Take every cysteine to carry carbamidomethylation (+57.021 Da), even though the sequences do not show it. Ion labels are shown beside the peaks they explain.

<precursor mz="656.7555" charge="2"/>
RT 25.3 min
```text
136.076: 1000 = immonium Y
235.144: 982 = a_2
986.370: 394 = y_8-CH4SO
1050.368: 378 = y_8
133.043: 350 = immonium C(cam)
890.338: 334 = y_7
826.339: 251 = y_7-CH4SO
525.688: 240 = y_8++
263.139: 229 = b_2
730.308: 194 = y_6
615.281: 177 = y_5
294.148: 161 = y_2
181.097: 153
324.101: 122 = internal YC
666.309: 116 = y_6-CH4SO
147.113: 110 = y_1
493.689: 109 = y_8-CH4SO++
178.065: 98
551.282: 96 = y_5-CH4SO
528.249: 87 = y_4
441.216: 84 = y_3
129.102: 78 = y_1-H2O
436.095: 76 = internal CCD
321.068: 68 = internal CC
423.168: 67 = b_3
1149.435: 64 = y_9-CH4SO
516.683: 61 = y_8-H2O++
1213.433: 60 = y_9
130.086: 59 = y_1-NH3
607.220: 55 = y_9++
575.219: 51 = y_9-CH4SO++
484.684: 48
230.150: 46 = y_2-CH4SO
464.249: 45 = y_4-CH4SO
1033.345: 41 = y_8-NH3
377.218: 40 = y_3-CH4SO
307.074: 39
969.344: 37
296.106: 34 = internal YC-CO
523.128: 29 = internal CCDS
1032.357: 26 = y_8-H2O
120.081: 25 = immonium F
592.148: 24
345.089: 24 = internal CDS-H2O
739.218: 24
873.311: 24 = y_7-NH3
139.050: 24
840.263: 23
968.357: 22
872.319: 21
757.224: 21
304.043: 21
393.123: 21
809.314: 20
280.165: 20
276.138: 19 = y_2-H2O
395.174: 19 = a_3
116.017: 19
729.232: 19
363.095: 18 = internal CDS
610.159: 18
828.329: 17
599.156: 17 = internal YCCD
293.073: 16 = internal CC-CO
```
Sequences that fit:
1. VYCCDSSFM[Oxidation]K (99%)
Mods: oxidation on M9; Formula: C54H81N13O19S3; Theoretical neutral mass: 1311.4934 Da; Precursor error: +2.3 ppm; Share of listed intensity explained: 90%; Backbone bonds with an ion: 9 of 9; From protein: Mitogen-activated protein kinase kinase kinase 5 (MAP3K5, Q99683); Species: Homo sapiens

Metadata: The material is from Homo sapiens. Recorded for this sample: tag: FLAG. The digesting enzyme was trypsin. These are HCD spectra.